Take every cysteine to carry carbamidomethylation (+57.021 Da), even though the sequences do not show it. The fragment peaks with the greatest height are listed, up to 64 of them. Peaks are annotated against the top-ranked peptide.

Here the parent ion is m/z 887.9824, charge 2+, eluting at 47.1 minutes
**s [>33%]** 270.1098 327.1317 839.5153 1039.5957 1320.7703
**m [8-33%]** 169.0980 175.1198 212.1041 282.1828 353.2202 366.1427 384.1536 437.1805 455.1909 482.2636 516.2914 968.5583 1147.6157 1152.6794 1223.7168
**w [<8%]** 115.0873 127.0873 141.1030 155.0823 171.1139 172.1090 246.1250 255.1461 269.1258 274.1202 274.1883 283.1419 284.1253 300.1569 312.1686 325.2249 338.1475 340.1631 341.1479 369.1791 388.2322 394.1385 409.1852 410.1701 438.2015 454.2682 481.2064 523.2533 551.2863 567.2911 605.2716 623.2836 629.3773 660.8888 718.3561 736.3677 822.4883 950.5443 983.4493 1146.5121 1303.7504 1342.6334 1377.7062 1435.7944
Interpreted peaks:
175.1198	y1
274.1883	y2
388.2322	y3
516.2914	y4
629.3773	y5
839.5153	y7
968.5583	y8
1039.5957	y9
1152.6794	y10
1223.7168	y11
1320.7703	y12
660.8888	y12++
1435.7944	y13
283.1419	b4
340.1631	b5
455.1909	b6
623.2836	b8
736.3677	b9
822.4883	y7-NH3
950.5443	y8-H2O
1303.7504	y12-NH3
437.1805	b6-H2O
605.2716	b8-H2O
718.3561	b9-H2O
255.1461	a4
312.1686	a5
127.0873	int GP-CO
141.1030	int PA-CO
155.0823	int GP
169.0980	int PA
212.1041	int GGP
269.1258	int GGPG
270.1098	int PGN(deam)
282.1828	int PAL
284.1253	int N(deam)PA
327.1317	int GPGN(deam)
341.1479	int GN(deam)PA
353.2202	int PALA
438.2015	int PGN(deam)PA
482.2636	int PALAE
551.2863	int PGN(deam)PAL
Best match: AGGPGN(deam)PALAEPLIQNVR - almost certain
Mods: deamidation on N6
Formula: C77H127N23O25
Matched intensity: 82%
Protein match: Carbamoyl-phosphate synthase [ammonia], mitochondrial (CPS1, P31327)
Species: Homo sapiens
Observed mass: 1773.950 Da
Order taken from the database: A1-P4, P12-L13

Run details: Organism of origin: Homo sapiens. Sample conditions: clinical group: histologically normal; time: adult; material: liver; extract: basic reversed-phase peptide fractionation; method: basic reversed-phase fractionation, LTQ Orbitrap Velos; fraction: 05. Precursors were fragmented using HCD.